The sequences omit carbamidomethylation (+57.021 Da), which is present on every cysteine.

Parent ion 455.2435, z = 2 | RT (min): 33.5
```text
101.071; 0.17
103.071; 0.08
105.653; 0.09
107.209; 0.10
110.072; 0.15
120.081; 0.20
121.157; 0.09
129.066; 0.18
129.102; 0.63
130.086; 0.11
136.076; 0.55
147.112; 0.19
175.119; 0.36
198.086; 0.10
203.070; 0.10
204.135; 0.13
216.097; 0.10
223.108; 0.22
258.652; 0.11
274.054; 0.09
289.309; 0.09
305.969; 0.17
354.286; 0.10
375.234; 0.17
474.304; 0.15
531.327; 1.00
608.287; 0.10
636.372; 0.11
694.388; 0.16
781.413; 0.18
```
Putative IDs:
1) AGSYGVSIR	very high, 99%
Calculated monoisotopic mass: 908.4716 Da | Precursor error: +1.0 ppm | Matched intensity: 52% | Bond coverage: 6 of 8 | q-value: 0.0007 | Species: Homo sapiens | Stretches of unproven order: A1-G2, S7-I8
Marked peaks: 101.071 [a2] | 129.066 [b2] | 136.076 [imm Y] | 175.119 [y1] | 198.086 [b3-H2O] | 216.097 [b3] | 375.234 [y3] | 474.304 [y4] | 531.327 [y5] | 694.388 [y6] | 781.413 [y7]

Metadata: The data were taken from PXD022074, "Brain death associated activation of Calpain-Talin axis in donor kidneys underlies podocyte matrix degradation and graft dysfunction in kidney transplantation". The sample was sourced from Homo sapiens. The sample: run type: fraction series; material: kidney cortex biopsy, pooled; fraction: gel slice 01. Digest: trypsin. The mass spectrometer was Q Exactive HF.